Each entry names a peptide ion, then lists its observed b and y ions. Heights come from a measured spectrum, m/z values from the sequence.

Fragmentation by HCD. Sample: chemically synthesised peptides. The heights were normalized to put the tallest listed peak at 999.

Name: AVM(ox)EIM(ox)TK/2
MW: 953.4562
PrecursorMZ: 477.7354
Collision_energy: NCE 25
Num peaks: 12
147.1128 50 y1
171.1128 420 b2
248.1605 60 y2
318.1482 160 b3
392.6826 699 y6²⁺
395.1959 120 y3
442.2168 280 y7²⁺
447.1908 50 b4
508.2799 110 y4
637.3225 350 y5
707.3102 20 b6
784.3579 999 y6

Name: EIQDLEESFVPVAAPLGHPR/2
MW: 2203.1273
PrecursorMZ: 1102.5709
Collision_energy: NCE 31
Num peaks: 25
175.1190 20 y1
243.1339 40 b2
272.1717 110 y2
371.1925 30 b3
409.2306 30 y3
466.2521 30 y4
486.2195 140 b4
599.3035 60 b5
676.3889 220 y6
728.3461 50 b6
747.4260 90 y7
818.4631 100 y8
857.3887 30 b7
917.5316 30 y9
944.4207 40 b8
1014.5844 999 y10
1091.4891 20 b9
1113.6527 190 y11
1190.5576 10 b10
1260.7212 100 y12
1347.7532 130 y13
1476.7958 100 y14
1605.8384 80 y15
1718.9225 20 y16
1833.9493 20 y17

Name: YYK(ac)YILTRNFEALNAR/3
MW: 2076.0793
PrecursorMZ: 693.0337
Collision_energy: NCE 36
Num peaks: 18
175.1190 150 y1
246.1561 40 y2
327.1339 50 b2
360.1990 30 y3
473.2831 50 y4
497.2395 240 b3
544.3202 150 y5
545.7913 40 y9²⁺
596.3151 140 y10²⁺
652.8571 260 y11²⁺
673.3628 60 y6
709.3992 460 y12²⁺
773.3868 10 b5
790.9308 999 y13²⁺
820.4312 40 y7
875.9836 909 y14²⁺
934.4741 100 y8
957.5153 250 y15²⁺

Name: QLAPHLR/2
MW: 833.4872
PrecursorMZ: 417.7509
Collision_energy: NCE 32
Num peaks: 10
175.1190 350 y1
242.1499 100 b2
261.6610 669 y4²⁺
288.2030 180 y2
297.1795 90 y5²⁺
313.1870 90 b3
425.2619 340 y3
522.3147 999 y4
593.3518 879 y5
706.4359 110 y6

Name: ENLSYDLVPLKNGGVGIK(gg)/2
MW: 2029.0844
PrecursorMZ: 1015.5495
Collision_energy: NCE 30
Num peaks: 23
244.0928 210 b2
261.1557 519 y1
357.1768 110 b3
374.2398 80 y2
431.2613 170 y3
444.2089 50 b4
530.3297 40 y4
587.3511 20 y5
607.2722 20 b5
644.3726 70 y6
722.2991 90 b6
758.4155 70 y7
835.3832 80 b7
886.5105 90 y8
934.4517 60 b8
999.5945 30 y9
1096.6473 999 y10
1195.7157 130 y11
1308.7998 50 y12
1423.8268 50 y13
1586.8900 30 y14
1673.9221 30 y15
1769.9432 10 b17

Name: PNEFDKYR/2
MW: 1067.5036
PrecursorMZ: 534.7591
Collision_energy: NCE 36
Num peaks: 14
175.1190 330 y1
212.1030 500 b2
338.1823 170 y2
341.1456 210 b3
364.6899 50 y5²⁺
429.2112 40 y6²⁺
466.2773 749 y3
486.2327 120 y7²⁺
488.2140 20 b4
581.3042 380 y4
603.2409 20 b5
728.3726 569 y5
857.4152 609 y6
971.4581 999 y7

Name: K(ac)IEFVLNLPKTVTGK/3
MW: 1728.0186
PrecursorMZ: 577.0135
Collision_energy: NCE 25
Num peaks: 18
147.1128 10 y1
284.1969 160 b2
305.1819 10 y3
365.7265 30 y7²⁺
413.2395 50 b3
422.2686 10 y8²⁺
479.2900 20 y9²⁺
535.8320 60 y10²⁺
560.3079 10 b4
585.3663 70 y11²⁺
658.9005 210 y12²⁺
723.4218 999 y13²⁺
730.4457 130 y7
772.4603 20 b6
779.9638 150 y14²⁺
886.5033 30 b7
957.5728 40 y9
1070.6569 30 y10